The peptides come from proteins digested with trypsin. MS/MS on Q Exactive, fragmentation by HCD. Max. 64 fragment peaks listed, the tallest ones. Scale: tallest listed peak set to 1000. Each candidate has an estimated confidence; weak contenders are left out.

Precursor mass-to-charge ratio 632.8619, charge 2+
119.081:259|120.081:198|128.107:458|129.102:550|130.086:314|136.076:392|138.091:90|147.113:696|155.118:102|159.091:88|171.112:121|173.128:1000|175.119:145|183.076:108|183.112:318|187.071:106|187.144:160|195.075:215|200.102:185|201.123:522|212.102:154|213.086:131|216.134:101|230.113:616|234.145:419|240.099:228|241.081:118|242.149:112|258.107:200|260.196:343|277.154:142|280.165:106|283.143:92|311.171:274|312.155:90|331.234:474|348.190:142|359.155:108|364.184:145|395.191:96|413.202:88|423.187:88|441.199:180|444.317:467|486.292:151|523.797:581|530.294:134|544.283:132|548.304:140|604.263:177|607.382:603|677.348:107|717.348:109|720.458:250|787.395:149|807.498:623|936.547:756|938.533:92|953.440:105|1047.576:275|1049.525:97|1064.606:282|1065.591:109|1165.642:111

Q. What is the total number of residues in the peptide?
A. It contains 11 residues.

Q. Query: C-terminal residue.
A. Residue: lysine (K).

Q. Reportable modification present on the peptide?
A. Negative.

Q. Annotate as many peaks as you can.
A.
ion	m/z
y1-H2O	129.10
y1-NH3	130.09
imm Y	136.08
y1	147.11
a2	173.13
b2-H2O	183.11
b2	201.12
int(TQ-H2O)	212.10
int(TQ)	230.11
int(QE-H2O)	240.10
int(QE)	258.11
y2	260.20
int(LY)	277.15
b3-H2O	311.17
b3-NH3	312.16
y3	331.23
int(YLA)	348.19
int(TQE)	359.16
int(SLY)	364.18
b4-NH3	441.20
y4	444.32
y9-H2O^2	523.80
y5	607.38
y6	720.46
y7	807.50
y8	936.55
y9-NH3	1047.58
y9	1064.61
y10	1165.64

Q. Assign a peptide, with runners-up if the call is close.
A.
- VTQESLYLALK (prob. 99%)

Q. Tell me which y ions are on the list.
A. y1, y2, y3, y4, y5, y6, y7, y8, y9 and y10.

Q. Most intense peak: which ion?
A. m/z 173.128 is labelled a2, which refers to the first 2 residues (VT), charge 1+, minus CO.

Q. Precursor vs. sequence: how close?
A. Error +1.4 ppm vs. calculated m/z 632.8610.